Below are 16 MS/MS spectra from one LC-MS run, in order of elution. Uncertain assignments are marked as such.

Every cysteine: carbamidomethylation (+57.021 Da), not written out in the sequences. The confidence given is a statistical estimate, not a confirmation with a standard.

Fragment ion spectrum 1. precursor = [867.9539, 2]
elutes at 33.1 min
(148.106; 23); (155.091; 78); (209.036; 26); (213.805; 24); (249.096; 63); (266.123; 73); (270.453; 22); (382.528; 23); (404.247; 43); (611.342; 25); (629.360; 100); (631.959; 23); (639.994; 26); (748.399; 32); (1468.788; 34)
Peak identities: y4 (404.247), y6 (629.360), y13 (1468.788), b2 (266.123), y6-H2O (611.342), y7-H2O (748.399), b2-NH3 (249.096)
First choice: HQTQFNVIHPQSGLK with an M+1 precursor - tentative

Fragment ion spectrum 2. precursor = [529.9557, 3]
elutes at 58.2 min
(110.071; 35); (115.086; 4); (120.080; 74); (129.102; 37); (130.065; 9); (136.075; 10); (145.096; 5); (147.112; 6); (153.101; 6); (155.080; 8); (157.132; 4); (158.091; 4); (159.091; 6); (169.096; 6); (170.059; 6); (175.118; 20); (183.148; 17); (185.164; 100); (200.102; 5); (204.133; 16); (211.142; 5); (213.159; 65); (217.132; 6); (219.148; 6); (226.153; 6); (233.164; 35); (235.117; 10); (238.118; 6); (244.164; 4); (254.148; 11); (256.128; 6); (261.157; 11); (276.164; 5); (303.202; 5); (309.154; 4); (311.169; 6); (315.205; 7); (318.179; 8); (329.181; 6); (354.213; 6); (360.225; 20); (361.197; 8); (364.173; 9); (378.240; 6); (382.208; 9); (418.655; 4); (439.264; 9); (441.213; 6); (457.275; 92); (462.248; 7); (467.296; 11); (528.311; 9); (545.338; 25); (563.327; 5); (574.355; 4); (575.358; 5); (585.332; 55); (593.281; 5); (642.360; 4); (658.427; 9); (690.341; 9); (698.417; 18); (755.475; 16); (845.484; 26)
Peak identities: y1 (175.118), y5 (545.338), y6 (658.427), y7 (755.475), y7 2+ (378.240), y9 2+ (457.275), y1-NH3 (158.091), y5-NH3 (528.311), b2-H2O (155.080), b3-H2O (256.128), a2 (145.096)
First choice: ATTMTPASAPIGTLVR with an M+1 precursor - fairly confident
Theoretical neutral mass: 1585.8498 Da | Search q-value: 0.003 | Protein match: IPT/TIG domain-containing protein (NITMOv2_2480, A0A0K2GD69) | Order taken from the database: A1-A7, S8-A9, G12-V15

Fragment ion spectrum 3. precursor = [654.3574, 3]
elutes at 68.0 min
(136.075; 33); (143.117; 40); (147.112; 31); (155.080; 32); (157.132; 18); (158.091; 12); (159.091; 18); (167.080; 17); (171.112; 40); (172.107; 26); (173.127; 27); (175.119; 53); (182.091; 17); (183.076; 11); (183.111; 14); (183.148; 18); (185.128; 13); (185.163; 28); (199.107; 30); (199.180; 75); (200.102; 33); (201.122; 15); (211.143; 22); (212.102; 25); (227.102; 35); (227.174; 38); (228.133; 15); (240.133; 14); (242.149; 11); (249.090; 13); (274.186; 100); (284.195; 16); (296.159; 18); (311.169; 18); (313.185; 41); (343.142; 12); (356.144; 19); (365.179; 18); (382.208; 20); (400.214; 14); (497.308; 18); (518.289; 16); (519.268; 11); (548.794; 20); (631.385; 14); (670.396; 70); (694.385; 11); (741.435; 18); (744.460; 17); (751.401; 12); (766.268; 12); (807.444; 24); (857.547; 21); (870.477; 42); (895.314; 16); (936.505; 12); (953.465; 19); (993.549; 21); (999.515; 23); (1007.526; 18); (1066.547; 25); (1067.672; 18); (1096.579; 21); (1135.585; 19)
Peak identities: y1 (175.119), y2 (274.186), y6 (670.396), y7 (807.444), y9 (1007.526), y10 (1135.585), b2 (200.102), b3 (313.185), b4 (400.214), y1-NH3 (158.091), b2-H2O (182.091), b2-NH3 (183.076), b3-NH3 (296.159), b4-H2O (382.208), b8-H2O (694.385), a2 (172.107), LGA internal (242.149)
First choice: QALSLGAAIQAEHPALDVR with an M+1 precursor - confident
Theoretical neutral mass: 1959.0538 Da | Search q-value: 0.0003 | Protein match: Putative RNA-metabolising metallo-beta-lactamase (NITMOv2_0242, A0A0K2G6T0) | Order taken from the database: Q1-A2, L5-I9, A11-E12, P14-D17

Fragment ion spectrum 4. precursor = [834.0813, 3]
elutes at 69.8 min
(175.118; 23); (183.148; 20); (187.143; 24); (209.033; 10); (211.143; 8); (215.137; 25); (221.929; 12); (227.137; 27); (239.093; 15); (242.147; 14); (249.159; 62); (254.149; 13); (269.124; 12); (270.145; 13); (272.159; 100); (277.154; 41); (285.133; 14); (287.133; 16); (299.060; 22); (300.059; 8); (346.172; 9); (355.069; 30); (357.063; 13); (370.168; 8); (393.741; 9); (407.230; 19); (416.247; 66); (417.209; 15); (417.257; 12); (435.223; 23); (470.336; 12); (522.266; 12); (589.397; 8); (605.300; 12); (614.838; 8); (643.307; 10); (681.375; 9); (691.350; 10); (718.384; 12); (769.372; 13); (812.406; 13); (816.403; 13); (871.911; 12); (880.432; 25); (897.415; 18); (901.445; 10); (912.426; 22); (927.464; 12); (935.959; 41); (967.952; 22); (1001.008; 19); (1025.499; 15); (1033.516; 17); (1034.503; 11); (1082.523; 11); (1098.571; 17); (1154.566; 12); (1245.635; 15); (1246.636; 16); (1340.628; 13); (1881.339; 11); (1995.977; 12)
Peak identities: y5 (522.266), y8 (897.415), y9 (1025.499), y13 2+ (769.372), y16 2+ (912.426), b3 (272.159), b4 (435.223), y2-NH3 (277.154), y6-CH4SO (605.300), y7-CH4SO (718.384), y11-CH4SO (1245.635), y16-CH4SO 2+ (880.432), y17-NH3 2+ (967.952), b3-H2O (254.149), b4-H2O (417.209), precursor-CH4SO 3+ (812.406), QGT-H2O internal (269.124), QGT internal (287.133), y11-CH4SO 13C (1246.636)
First choice: SAIYLQGTQLDFHKDLM(+15.99)GGNFK with an M+1 precursor - fairly confident
Theoretical neutral mass: 2498.2264 Da | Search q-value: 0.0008 | Protein match: FeS cluster assembly protein (iscA, A0A0K2GJ83) | Order taken from the database: S1-I3, L5-Q6, G7-Q9, L10-H13, D15-M17, G18-K22

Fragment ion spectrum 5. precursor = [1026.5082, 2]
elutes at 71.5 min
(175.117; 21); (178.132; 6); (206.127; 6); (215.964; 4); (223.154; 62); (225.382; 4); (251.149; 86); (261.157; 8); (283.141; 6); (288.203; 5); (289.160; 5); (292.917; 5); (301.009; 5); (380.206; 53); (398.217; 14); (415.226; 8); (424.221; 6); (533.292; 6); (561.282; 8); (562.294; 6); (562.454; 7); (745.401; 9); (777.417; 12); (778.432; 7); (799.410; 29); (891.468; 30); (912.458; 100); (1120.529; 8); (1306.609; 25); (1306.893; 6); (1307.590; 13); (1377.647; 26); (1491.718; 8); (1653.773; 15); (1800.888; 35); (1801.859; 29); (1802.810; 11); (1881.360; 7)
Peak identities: y1 (175.117), y2 (288.203), y6 (777.417), y7 (891.468), y9 (1120.529), y11 (1306.609), y12 (1377.647), y14 (1653.773), y15 (1800.888), b2 (251.149), b3 (398.217), b4 (561.282), b6 (745.401), b3-H2O (380.206), a2 (223.154), LF internal (261.157), LFY internal (424.221)
First choice: HLFYLAGENDNPQTYLR with an M+1 precursor - fairly confident
Theoretical neutral mass: 2049.9908 Da | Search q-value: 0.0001 | Protein match: Glucose-6-phosphate 1-dehydrogenase (zwf1, A0A0K2GB65) | Order taken from the database: H1-L2, G7-E8, N9-D10, P12-Y15

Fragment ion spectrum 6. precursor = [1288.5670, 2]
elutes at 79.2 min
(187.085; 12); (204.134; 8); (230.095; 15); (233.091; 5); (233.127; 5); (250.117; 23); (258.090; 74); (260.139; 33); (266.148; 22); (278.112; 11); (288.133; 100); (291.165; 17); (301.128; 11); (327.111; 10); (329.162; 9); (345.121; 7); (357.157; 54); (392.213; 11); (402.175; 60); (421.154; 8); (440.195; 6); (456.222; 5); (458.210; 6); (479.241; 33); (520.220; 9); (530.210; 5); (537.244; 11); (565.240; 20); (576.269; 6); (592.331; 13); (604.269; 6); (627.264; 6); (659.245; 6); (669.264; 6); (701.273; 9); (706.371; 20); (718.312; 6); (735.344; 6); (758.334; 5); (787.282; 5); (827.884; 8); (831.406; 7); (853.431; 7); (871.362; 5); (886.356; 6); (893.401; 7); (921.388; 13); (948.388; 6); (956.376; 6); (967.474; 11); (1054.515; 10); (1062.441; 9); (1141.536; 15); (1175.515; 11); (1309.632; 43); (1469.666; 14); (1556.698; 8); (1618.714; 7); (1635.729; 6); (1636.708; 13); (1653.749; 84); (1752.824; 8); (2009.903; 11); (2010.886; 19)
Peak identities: y2 (204.134), y3 (291.165), y4 (392.213), y5 (479.241), y6 (592.331), y7 (706.371), y8 (853.431), y9 (967.474), y10 (1054.515), y11 (1141.536), y13 (1309.632), y14 (1469.666), y14 2+ (735.344), y15 (1556.698), y16 (1653.749), y17 (1752.824), y19 (2009.903), b2 (288.133), b3 (402.175), b4 (565.240), b7 (921.388), y16-H2O (1635.729), y16-NH3 (1636.708), a2 (260.139), a4 (537.244), a7 (893.401), PC-CO internal (230.095), NY-CO internal (250.117), PC internal (258.090), NY internal (278.112), WN internal (301.128), PSC-H2O internal (327.111), PSC internal (345.121), PCV internal (357.157), YPC internal (421.154), YPCV internal (520.220), PASSNF internal (604.269), PCVPSC internal (701.273)
First choice: TWNYPCVPSCPASSNFNLSTSGK with an M+2 precursor - confident
Theoretical neutral mass: 2573.1315 Da | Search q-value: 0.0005 | Protein match: Uncharacterized protein (NITMOv2_2883, A0A0K2GEK4) | Order taken from the database: T1-W2, P5-C6, P11-A12, G22-K23

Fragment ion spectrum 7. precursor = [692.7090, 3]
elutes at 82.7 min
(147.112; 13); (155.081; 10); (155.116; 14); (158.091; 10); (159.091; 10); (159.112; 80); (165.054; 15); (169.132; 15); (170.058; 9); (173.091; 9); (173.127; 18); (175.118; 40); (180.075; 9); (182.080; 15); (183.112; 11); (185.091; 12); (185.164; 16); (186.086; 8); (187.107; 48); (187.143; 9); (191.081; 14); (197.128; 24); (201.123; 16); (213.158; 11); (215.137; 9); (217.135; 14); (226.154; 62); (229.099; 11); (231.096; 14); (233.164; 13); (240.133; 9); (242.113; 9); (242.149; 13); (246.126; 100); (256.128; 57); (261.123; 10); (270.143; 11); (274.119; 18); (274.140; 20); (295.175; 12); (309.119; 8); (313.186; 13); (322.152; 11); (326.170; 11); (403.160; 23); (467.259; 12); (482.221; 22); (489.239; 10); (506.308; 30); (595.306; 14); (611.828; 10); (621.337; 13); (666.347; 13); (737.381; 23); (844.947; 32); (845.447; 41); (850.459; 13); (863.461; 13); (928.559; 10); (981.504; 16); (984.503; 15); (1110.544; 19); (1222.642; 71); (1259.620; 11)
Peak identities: y1 (175.118), y4 (506.308), y5 (621.337), y7 (863.461), y10 (1222.642), y10 2+ (611.828), y15 2+ (844.947), b2 (187.107), b3 (274.140), y1-NH3 (158.091), y7-H2O (845.447), b3-H2O (256.128), b10-NH3 2+ (467.259), a2 (159.112), PGS internal (242.113), SPK-H2O internal (295.175), SPK internal (313.186)
First choice: SVSLPGSPKPYVEIDLAFR with an M+1 precursor - fairly confident
Theoretical neutral mass: 2074.1099 Da | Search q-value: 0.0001 | Protein match: Uncharacterized protein (NITMOv2_4145, A0A0K2GIT5) | Order taken from the database: S1-V2, P5-K9, P10-V12, E13-I14, L16-F18

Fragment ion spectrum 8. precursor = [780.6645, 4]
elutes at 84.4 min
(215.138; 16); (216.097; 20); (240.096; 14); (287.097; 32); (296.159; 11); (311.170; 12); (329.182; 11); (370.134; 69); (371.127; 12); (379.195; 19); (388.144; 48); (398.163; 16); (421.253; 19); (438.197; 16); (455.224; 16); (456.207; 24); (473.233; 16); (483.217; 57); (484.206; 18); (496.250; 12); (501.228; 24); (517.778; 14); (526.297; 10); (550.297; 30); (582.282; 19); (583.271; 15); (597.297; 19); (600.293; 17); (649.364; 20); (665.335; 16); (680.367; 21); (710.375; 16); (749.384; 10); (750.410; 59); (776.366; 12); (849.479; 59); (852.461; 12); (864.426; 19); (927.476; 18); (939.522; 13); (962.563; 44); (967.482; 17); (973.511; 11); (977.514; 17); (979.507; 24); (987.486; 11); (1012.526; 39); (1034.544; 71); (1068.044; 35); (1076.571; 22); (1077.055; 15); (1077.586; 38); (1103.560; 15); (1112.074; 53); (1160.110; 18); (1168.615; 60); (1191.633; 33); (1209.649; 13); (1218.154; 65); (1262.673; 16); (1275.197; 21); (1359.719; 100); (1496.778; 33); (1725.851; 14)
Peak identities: y3 (421.253), y4 (550.297), y5 (649.364), y6 (750.410), y7 (849.479), y8 (962.563), y9 (1077.586), y10 (1191.633), y11 (1262.673), y12 (1359.719), y12 2+ (680.367), y13 (1496.778), y15 (1725.851), y16 2+ (927.476), y18 2+ (1012.526), y20 2+ (1112.074), y21 2+ (1168.615), y22 2+ (1218.154), y19-NH3 2+ (1068.044), y20-NH3 2+ (1103.560), y21-NH3 2+ (1160.110), TI internal (215.138), NT internal (216.097), N(+0.98)GN internal (287.097), NTI-H2O internal (311.170), NTI internal (329.182), N(+0.98)GNT internal (388.144), PAND internal (398.163)
First choice: AIN(+0.98)GNTIVLAQGLKNDHPANDIVTVEFVR - leaning; alternatively AINGN(+0.98)TIVLAQGLKNDHPANDIVTVEFVR - doubtful
Too few site-determining ions to place the modification firmly.
Protein match: Plastocyanin-like domain-containing protein (NITMOv2_3660, A0A0K2GHG0)

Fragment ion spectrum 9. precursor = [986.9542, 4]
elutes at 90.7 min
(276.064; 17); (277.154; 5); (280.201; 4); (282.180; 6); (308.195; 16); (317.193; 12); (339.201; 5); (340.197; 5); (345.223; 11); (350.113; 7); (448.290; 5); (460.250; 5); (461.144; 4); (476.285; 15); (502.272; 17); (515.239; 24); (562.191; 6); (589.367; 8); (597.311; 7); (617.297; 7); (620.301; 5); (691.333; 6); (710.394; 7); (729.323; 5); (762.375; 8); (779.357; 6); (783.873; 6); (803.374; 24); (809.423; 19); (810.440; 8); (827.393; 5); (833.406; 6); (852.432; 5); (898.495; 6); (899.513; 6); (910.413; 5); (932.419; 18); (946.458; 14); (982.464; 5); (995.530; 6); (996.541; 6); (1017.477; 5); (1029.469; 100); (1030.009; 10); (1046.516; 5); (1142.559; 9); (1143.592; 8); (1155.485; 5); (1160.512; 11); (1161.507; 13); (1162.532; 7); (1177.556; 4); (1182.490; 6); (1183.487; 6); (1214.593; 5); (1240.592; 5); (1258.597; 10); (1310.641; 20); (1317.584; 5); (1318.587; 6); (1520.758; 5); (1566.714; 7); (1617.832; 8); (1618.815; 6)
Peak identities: y4 (502.272), y5 (617.297), y6 (803.374), y7 (932.419), y8 (1029.469), y8 2+ (515.239), y9 (1142.559), y11 (1310.641), y14 (1617.832), y14 2+ (809.423), b2 (276.064), b4 (461.144), b5 (562.191), b26 2+ (1317.584), b23-NH3 2+ (1155.485), LPA internal (282.180), PPL internal (308.195), PPLPA internal (476.285), PPLPAI internal (589.367)
First choice: DCGQTSIFGDAMAGHETPAHAATPPLPAIPEWDQAQR with an M+1 precursor - fairly confident
Theoretical neutral mass: 3942.8054 Da | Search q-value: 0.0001 | Protein match: DNA polymerase III subunit alpha (dnaE, A0A0K2GC83) | Order taken from the database: D1-C2, G3-Q4, S6-T23, P24-L26, P27-A28, Q34-R37

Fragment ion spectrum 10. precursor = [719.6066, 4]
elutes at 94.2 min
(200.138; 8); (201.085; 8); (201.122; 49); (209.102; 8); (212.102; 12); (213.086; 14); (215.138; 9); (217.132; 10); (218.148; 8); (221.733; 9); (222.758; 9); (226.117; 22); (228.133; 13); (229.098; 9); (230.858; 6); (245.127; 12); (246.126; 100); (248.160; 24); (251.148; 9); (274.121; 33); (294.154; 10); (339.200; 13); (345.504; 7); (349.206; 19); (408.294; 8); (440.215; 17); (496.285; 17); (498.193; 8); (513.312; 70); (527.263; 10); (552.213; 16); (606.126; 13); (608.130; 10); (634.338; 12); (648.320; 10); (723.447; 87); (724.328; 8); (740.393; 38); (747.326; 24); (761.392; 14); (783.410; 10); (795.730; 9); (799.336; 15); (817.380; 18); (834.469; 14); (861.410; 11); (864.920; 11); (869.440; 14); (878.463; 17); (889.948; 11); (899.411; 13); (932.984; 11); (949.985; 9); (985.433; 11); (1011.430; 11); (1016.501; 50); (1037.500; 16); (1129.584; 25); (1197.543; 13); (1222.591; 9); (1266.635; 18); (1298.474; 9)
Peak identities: y2 (248.160), y3 (349.206), y6 (740.393), y7 (869.440), y8 (1016.501), y9 (1129.584), y10 (1266.635), b2 (201.122), b10 (985.433), PDVQ internal (440.215)
First choice: LSVSDTGHGMLPDVQAHIFEPFFTTK with an M+1 precursor - fairly confident
Theoretical neutral mass: 2873.4058 Da | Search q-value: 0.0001 | Protein match: histidine kinase (NITMOv2_0153, A0A0K2G6M1) | Order taken from the database: L1-S2, V3-M10, L11-A16, P21-F23, T25-K26

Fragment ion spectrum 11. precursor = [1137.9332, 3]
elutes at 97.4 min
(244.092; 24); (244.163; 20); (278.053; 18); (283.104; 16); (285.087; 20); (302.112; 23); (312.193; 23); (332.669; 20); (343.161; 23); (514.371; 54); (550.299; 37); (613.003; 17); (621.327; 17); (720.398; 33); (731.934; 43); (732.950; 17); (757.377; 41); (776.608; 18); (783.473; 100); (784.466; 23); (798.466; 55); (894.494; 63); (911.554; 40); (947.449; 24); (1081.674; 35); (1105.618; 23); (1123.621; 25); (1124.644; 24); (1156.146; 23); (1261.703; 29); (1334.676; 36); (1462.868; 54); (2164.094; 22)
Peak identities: y4 (514.371), y7 (783.473), y10 (1081.674), y15 (1462.868), y15 2+ (731.934), y24 2+ (1261.703), GEG internal (244.092), VNE internal (343.161)
First choice: FGVNEGEGVLVNEVFDKDPAAAAGIKPGDIIIR with an M+1 precursor - tentative

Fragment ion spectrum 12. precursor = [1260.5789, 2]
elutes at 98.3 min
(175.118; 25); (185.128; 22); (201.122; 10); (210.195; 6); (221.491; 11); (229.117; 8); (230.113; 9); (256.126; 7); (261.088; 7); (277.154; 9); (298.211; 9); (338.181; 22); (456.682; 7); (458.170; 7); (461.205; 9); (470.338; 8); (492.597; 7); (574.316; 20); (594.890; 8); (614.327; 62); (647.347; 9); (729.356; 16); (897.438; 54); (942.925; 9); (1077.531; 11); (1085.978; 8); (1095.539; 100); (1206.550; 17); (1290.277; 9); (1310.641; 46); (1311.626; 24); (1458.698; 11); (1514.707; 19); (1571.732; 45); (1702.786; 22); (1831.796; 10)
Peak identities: y1 (175.118), y2 (338.181), y4 (614.327), y5 (729.356), y7 (897.438), y9 (1095.539), y11 (1310.641), y13 (1514.707), y14 (1571.732), y15 (1702.786), y16 (1831.796), b2 (185.128), b3 (298.211), y9-H2O (1077.531), y10-NH3 (1206.550), LS internal (201.122), ME internal (261.088), YL internal (277.154)
First choice: LALSN(+0.98)GMEMGGFSQPTPADYLYR with an M+1 precursor - fairly confident
Theoretical neutral mass: 2518.1508 Da | Protein match: Uncharacterized protein (NITMOv2_4591, A0A0K2GJ39) | Order taken from the database: L1-A2, S4-M7, G11-F12, S13-Q14, P15-T16, P17-A18, Y20-L21

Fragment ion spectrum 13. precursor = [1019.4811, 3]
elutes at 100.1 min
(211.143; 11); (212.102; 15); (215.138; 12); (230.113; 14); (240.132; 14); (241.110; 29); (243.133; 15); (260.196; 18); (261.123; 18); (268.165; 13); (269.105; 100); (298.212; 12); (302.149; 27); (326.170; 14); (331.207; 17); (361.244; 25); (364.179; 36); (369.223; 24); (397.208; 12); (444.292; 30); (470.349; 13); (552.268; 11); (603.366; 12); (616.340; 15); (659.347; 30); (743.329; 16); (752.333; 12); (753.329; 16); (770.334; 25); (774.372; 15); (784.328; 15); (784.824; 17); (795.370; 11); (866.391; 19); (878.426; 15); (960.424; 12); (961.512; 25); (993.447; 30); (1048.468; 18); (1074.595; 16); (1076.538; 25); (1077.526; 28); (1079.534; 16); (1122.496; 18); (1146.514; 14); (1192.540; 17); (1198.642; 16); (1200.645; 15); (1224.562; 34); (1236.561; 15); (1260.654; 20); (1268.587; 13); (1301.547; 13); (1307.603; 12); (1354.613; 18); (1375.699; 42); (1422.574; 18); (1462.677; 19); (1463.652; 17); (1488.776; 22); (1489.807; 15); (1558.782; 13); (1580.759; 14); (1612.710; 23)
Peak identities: y2 (260.196), y3 (361.244), y5 (603.366), y8 (961.512), y9 (1074.595), y11 (1375.699), y12 (1488.776), b2 (269.105), b11 (1301.547), b13 2+ (784.328), b3-H2O (364.179), a2 (241.110), b13 2+ 13C (784.824)
First choice: HMLEDM(+15.99)AKDVDEHIDWIETQLETIK with an M+1 precursor - fairly confident
Theoretical neutral mass: 3054.4314 Da | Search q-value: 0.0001 | Protein match: Bacterioferritin (bfrB, A0A0K2G8K8) | Order taken from the database: H1-M2, L3-D11, E12-H13, D15-W16, E18-Q20, L21-E22, I24-K25

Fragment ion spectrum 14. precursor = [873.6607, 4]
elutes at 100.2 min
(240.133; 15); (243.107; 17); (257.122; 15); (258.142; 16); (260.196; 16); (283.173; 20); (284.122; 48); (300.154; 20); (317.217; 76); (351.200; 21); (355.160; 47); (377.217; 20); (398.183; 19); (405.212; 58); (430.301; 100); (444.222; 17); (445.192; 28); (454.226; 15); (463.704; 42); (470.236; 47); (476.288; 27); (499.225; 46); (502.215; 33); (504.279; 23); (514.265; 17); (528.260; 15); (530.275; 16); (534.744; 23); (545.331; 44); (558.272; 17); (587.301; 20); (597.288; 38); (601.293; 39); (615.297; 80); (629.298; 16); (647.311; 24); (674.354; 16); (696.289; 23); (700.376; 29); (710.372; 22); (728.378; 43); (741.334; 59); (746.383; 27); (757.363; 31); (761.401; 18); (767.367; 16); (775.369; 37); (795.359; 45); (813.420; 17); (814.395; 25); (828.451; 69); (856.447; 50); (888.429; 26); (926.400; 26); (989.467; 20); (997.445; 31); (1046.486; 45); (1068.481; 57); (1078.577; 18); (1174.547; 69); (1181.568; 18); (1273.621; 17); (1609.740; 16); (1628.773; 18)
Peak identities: y3 (351.200), y4 (514.265), y5 (601.293), y6 (700.376), y8 (888.429), y9 (989.467), y10 (1046.486), y12 (1174.547), y13 (1273.621), y17 2+ (814.395), b6 (696.289), b7 (795.359), b7 2+ (398.183), b8 (926.400), b8 2+ (463.704), b9 (997.445), b9 2+ (499.225), b10 (1068.481), b10 2+ (534.744), b11 (1181.568), b14 2+ (741.334), b16 (1609.740), y16-NH3 2+ (757.363), a7 (767.367), NAA internal (257.122), PEG internal (284.122), ALD internal (300.154), PEGA internal (355.160), PEGAV internal (454.226)
First choice: HVSEQDVMAALDNAAGGPVPEGAVGAGTGMVSYGFK with an M+2 precursor - fairly confident
Theoretical neutral mass: 3488.6341 Da | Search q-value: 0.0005 | Protein match: Peptidase S58 (dmpA, A0A0K2G6X3) | Order taken from the database: H1-D6, D12-A14, A15-G16, G17-V19, P20-A23, G25-A26, G29-M30, G34-K36

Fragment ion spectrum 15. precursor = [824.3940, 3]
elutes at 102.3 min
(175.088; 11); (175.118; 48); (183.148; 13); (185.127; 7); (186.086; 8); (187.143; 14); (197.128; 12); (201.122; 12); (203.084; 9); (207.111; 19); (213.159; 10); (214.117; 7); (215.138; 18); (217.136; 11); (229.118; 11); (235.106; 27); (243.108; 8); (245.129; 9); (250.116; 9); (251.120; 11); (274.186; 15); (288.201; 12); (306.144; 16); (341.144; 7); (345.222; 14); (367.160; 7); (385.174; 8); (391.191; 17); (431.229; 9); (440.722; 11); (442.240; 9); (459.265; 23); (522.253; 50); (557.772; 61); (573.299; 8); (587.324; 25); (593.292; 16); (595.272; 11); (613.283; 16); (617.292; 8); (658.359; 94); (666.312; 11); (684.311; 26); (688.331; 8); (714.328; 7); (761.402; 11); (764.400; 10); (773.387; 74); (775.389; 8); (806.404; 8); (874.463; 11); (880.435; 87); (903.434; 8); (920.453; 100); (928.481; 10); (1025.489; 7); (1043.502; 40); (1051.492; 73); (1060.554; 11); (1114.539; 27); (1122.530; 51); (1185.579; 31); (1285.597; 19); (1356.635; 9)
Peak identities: y1 (175.118), y2 (274.186), y3 (345.222), y4 (459.265), y5 (587.324), y6 (658.359), y7 (773.387), y8 (920.453), y9 (1051.492), y10 (1122.530), y11 (1285.597), y12 (1356.635), b4 (385.174), b6 (613.283), b7 (684.311), b9 (880.435), b10 (1043.502), b11 (1114.539), b12 (1185.579), y4-NH3 (442.240), y8-NH3 (903.434), b4-H2O (367.160), b6-H2O (595.272), b7-H2O (666.312), b10-H2O (1025.489), AM-CO internal (175.088), NA internal (186.086), TI-CO internal (187.143), PV internal (197.128), ID-CO internal (201.122), AM internal (203.084), YA-CO internal (207.111), TI internal (215.138), ID internal (229.118), YA internal (235.106), QN internal (243.108), YAA internal (306.144), APVY internal (431.229)
First choice: APDTIDAPVYAAYAMFDAQNAVR with an M+1 precursor - confident
Theoretical neutral mass: 2469.1635 Da | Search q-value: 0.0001 | Protein match: Uncharacterized protein (NITMOv2_1432, A0A0K2GAE9) | Order taken from the database: A1-T4, I5-D6, P8-V9

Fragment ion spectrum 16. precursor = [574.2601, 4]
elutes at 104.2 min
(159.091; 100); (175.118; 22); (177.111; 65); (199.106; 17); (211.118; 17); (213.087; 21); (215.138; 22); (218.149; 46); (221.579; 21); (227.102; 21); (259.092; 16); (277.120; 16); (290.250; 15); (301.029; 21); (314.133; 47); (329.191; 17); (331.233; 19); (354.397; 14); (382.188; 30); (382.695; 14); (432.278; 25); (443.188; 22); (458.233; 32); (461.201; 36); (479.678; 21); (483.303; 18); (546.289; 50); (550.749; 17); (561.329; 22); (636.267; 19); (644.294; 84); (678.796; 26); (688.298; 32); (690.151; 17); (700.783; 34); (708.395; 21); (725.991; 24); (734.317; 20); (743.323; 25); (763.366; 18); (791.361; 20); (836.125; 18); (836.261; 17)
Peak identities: y2 (218.149), y3 (331.233), y4 (432.278), y5 (561.329), y6 (708.395), b3 (329.191), b4 (458.233), b6 (644.294), b7 (791.361), b8 2+ (479.678), b11 2+ (636.267), b12 2+ (700.783), y12-H2O 2+ (743.323), b6-NH3 2+ (314.133), a7 (763.366), TL internal (215.138), EE internal (259.092), imm. W (159.091)
First choice: TAREEGFEELAEWFETLAK, carrying a calcium ion in place of two protons (+37.947 Da) at an undetermined site - fairly confident
Protein match: Rubrerythrin (rbr, A0A0K2GF07)

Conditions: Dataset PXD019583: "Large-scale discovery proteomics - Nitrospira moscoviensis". This one is from Nitrospira moscoviensis. The sample: run type: fraction series; strain: M-1; genome: NZ_CP011801.1; material: cells; medium: NOB mineral salts medium with nitrite; setting: membrane bioreactor, steady state; extract: soluble protein fraction, high pH reversed-phase fractionated; fraction: high pH fraction 6. Digestion: trypsin. Acquisition was done on Q Exactive.